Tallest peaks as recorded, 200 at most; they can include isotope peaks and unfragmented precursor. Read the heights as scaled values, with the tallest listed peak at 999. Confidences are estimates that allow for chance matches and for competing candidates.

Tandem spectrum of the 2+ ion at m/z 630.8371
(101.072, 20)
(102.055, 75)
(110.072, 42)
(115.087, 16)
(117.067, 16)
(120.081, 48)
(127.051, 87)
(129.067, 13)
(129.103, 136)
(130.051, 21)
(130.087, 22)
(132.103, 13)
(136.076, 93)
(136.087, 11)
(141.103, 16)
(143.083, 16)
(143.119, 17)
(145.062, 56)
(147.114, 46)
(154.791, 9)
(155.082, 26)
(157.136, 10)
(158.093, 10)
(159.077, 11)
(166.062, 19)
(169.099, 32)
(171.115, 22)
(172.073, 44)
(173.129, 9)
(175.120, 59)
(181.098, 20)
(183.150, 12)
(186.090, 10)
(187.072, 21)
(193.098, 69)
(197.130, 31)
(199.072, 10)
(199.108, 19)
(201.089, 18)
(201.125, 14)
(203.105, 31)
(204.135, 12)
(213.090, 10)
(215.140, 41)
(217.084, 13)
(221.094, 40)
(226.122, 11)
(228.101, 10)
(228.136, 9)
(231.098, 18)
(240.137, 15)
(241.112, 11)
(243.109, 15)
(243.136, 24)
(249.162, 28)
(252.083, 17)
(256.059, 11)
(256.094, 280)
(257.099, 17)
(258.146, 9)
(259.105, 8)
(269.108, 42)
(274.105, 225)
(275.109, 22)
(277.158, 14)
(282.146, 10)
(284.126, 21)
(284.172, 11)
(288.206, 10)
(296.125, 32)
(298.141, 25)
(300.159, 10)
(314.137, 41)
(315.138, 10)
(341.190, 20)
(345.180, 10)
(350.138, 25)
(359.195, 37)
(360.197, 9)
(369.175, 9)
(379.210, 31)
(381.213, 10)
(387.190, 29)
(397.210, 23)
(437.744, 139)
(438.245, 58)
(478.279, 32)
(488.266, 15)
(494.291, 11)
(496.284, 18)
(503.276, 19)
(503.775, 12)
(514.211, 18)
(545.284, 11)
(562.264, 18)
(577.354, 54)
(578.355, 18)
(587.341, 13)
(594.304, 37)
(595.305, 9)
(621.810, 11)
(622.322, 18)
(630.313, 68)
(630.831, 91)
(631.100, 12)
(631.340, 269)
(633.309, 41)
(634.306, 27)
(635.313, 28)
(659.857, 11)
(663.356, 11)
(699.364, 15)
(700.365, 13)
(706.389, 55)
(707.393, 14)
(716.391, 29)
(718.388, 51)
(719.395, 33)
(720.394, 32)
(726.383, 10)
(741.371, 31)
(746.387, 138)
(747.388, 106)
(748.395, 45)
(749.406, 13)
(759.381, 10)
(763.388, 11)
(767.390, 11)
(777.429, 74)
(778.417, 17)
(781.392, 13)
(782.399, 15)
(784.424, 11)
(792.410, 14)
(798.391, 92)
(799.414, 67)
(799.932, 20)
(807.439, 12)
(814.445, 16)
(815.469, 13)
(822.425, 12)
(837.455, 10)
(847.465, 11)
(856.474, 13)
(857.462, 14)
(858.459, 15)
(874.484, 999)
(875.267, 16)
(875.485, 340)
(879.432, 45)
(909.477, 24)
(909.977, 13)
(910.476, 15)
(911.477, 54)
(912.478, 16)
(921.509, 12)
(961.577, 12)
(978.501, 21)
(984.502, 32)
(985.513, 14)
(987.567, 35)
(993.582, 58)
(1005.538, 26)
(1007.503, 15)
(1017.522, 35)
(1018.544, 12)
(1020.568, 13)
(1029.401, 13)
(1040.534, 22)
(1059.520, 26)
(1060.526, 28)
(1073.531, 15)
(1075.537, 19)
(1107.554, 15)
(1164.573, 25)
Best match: GSEIPAEVVGFR
Estimated confidence: confident
Mods: none; Calculated monoisotopic mass: 1259.6510 Da; Mass error: +6.9 ppm; Intensity explained: 48%; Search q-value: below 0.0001; Protein match: Flagellum-specific ATP synthase (DEACI_0267, A0A8S0Y4I3); Residues: 39-50; Protein's organism: Acididesulfobacillus acetoxydans; Residues the ladder does not order: G1-S2, G10-F11
Matched peaks: E immonium 102.055, a2 117.067, F immonium 120.081, b2-18 127.051, internal-PA-28 141.103, b2 145.062, y1-17 158.093, internal-PA 169.099, y1 175.120, internal-SE-18 199.072, internal-AE 201.089, internal-EI-28 215.140, internal-SE 217.084, internal-EI 243.136, b3-18 256.094, b3-18 M+1 257.099, b3 274.105, b3 M+1 275.109, internal-AEV-18 282.146, internal-PAE 298.141, internal-AEV 300.159, a4 359.195, a4 M+1 360.197, b4-18 369.175, y3 379.210, b4 387.190, internal-PAEV 397.210, y8(2+) 437.744, y8(2+) M+1 438.245, y4 478.279, y9(2+) 494.291, y5 577.354, y5 M+1 578.355, parent-17(2+) 622.322, parent(2+) 630.831, y6 706.389, y6 M+1 707.393, y7 777.429, y8-18 856.474, y8-17 857.462, y8-17 M+1 858.459, y8 874.484, y8 M+1 875.485, y9 987.567

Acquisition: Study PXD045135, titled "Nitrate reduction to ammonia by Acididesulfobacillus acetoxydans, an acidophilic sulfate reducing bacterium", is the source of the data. The material is from Acididesulfobacillus acetoxydans. Sample conditions: strain: DSM 29876; material: cells; medium: anoxic basal medium with glycerol and yeast extract; time: mid-exponential phase; treatment: nitrate as electron acceptor (20 mM nitrate). Proteins were proteolysed with trypsin. The spectra come from Orbitrap Exploris 480, and fragmentation was by HCD.